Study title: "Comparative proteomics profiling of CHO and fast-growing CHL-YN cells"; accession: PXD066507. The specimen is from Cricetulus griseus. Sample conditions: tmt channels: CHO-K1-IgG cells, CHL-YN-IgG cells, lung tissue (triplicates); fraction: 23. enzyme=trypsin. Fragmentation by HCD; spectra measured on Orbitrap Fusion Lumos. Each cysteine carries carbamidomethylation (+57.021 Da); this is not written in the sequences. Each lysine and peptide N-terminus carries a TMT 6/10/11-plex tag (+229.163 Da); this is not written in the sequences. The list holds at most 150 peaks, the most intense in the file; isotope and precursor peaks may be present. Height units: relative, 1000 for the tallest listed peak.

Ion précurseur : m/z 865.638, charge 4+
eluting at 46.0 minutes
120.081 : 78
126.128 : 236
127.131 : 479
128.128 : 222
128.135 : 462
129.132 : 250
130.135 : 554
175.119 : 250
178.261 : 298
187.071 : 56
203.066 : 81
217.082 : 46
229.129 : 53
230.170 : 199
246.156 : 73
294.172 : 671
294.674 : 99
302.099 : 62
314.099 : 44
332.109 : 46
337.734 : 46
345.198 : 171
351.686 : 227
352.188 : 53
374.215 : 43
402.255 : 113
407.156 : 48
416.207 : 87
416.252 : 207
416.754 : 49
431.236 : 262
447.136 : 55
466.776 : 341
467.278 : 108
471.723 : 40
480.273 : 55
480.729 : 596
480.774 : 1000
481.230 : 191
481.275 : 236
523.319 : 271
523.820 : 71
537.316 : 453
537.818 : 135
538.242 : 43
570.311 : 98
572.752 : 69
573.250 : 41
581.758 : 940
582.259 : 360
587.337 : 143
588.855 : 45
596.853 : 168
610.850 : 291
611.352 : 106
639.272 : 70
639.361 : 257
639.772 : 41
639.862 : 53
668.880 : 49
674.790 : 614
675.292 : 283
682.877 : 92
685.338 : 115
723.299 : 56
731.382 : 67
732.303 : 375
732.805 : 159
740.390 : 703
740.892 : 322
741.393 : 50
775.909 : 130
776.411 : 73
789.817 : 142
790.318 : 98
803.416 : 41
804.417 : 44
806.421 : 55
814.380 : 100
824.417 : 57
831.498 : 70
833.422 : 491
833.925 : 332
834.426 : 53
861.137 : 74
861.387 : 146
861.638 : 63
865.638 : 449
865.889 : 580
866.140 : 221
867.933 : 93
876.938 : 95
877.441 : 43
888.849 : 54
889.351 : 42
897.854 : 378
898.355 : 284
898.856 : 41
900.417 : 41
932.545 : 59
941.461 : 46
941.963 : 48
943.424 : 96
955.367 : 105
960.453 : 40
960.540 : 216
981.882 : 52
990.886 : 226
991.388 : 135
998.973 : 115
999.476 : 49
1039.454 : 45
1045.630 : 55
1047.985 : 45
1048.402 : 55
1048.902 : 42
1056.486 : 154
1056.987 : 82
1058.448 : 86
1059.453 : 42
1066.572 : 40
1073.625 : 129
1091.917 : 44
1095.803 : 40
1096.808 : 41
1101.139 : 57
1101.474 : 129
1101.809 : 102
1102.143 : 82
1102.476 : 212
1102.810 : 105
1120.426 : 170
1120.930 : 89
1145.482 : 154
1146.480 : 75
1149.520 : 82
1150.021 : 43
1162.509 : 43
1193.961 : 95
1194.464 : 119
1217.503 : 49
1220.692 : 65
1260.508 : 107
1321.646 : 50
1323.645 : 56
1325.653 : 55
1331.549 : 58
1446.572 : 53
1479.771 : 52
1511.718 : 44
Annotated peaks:
m/z 175.12: y1
m/z 246.16: y2
m/z 374.22: y3
m/z 431.24: y4
m/z 587.34: y5
m/z 294.17: y5++
m/z 351.69: y6++
m/z 416.21: y7++
m/z 960.45: y8
m/z 480.73: y8++
m/z 538.24: y9++
m/z 1162.51: y10
m/z 581.76: y10++
m/z 639.27: y11++
m/z 674.79: y12++
m/z 732.30: y13++
m/z 789.82: y14++
m/z 897.85: y16++
m/z 955.37: y17++
m/z 990.89: y18++
m/z 1048.40: y19++
m/z 1091.92: y20++
m/z 1120.43: y21++
m/z 1193.96: y22++
m/z 345.20: b1
m/z 831.50: b3
m/z 416.25: b3++
m/z 960.54: b4
m/z 480.77: b4++
m/z 1073.63: b5
m/z 537.32: b5++
m/z 1220.69: b6
m/z 610.85: b6++
m/z 639.36: b7++
m/z 682.88: b8++
m/z 1479.77: b9
m/z 740.39: b9++
m/z 775.91: b10++
m/z 833.42: b11++
m/z 876.94: b12++
m/z 941.46: b13++
m/z 998.97: b14++
m/z 1056.49: b15++
m/z 1149.52: b17++
m/z 1095.80: b26+++
m/z 229.13: y2-NH3
m/z 570.31: y5-NH3
m/z 685.34: y6-NH3
m/z 814.38: y7-NH3
m/z 943.42: y8-NH3
m/z 471.72: y8-H2O++
m/z 1058.45: y9-NH3
m/z 1145.48: y10-NH3
m/z 572.75: y10-H2O++
m/z 1260.51: y11-NH3
m/z 1331.55: y12-NH3
m/z 1446.57: y13-NH3
m/z 723.30: y13-H2O++
m/z 888.85: y16-H2O++
m/z 981.88: y18-H2O++
m/z 731.38: b9-H2O++
m/z 824.42: b11-H2O++
m/z 867.93: b12-H2O++
m/z 932.55: a4
m/z 1045.63: a5
m/z 861.14: precursor-H2O++++
m/z 861.39: precursor-NH3++++
m/z 865.64: precursor++++
m/z 187.07: internal DA
m/z 203.07: internal SD
m/z 217.08: internal SE
m/z 302.10: internal DAD
m/z 314.10: internal DSE-H2O
m/z 332.11: internal DSE
m/z 407.16: internal FGSD
m/z 447.14: internal DSED
m/z 120.08: imm(F)
m/z 230.17: tag ion
m/z 126.13: reporter
m/z 127.13: reporter
m/z 128.13: reporter
m/z 128.14: reporter
m/z 129.13: reporter
m/z 130.14: reporter
m/z 294.67: y5++ isotope
m/z 352.19: y6++ isotope
m/z 416.75: b3++ isotope
m/z 481.23: y8++ isotope
m/z 481.28: b4++ isotope
m/z 537.82: b5++ isotope
m/z 573.25: y10-H2O++ isotope
m/z 582.26: y10++ isotope
m/z 611.35: b6++ isotope
m/z 639.77: y11++ isotope
m/z 639.86: b7++ isotope
m/z 675.29: y12++ isotope
m/z 732.81: y13++ isotope
m/z 740.89: b9++ isotope
m/z 741.39: b9++ 2nd isotope
m/z 776.41: b10++ isotope
m/z 790.32: y14++ isotope
m/z 833.93: b11++ isotope
m/z 834.43: b11++ 2nd isotope
m/z 861.64: precursor-NH3++++ isotope
m/z 865.89: precursor++++ isotope
m/z 866.14: precursor++++ 2nd isotope
m/z 877.44: b12++ isotope
m/z 889.35: y16-H2O++ isotope
m/z 898.36: y16++ isotope
m/z 898.86: y16++ 2nd isotope
m/z 941.96: b13++ isotope
m/z 991.39: y18++ isotope
m/z 999.48: b14++ isotope
m/z 1048.90: y19++ isotope
m/z 1056.99: b15++ isotope
m/z 1059.45: y9-NH3 isotope
m/z 1120.93: y21++ isotope
m/z 1146.48: y10-NH3 isotope
m/z 1150.02: b17++ isotope
m/z 1194.46: y22++ isotope
Peptide: DKEEIFGSDADSEDDADSDEEDRGQAR (confidence 99%)
Modifications: only the fixed ones; Chemical formula: C133[13C]8H217N37[15N]2O62; Matched intensity: 88%; Backbone bonds with an ion: 25 of 26; Precursor neutral mass: 3458.523 Da